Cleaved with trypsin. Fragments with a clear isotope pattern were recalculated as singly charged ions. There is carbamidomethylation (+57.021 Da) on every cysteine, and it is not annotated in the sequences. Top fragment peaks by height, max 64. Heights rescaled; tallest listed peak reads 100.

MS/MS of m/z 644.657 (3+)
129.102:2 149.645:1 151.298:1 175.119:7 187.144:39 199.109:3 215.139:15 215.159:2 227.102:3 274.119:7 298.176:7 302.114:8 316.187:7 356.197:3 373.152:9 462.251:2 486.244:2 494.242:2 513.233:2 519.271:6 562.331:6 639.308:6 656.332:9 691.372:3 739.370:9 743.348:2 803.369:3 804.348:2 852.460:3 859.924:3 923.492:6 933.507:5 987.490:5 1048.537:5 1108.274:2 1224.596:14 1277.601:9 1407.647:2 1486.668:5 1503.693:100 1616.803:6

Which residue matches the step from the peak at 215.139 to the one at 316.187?
A residue mass of 101.048, that of threonine (T), matches the observed gap of 101.048.

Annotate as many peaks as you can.
1503.69  y13
187.14  a2
215.14  b2
1277.60  y11
298.18  b3-H2O
175.12  y1
316.19  b3
562.33  y5
639.31  y11²⁺
933.51  y8
1486.67  y13-NH3
1048.54  y9
227.10  internal-PE
199.11  internal-PE-CO
691.37  y6
743.35  y13-H2O²⁺

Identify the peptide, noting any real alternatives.
TITLPENDDELEGTTKR
Confidence in the match: confident, 99%

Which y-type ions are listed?
y1, y5, y6, y8, y9, y11 and y13.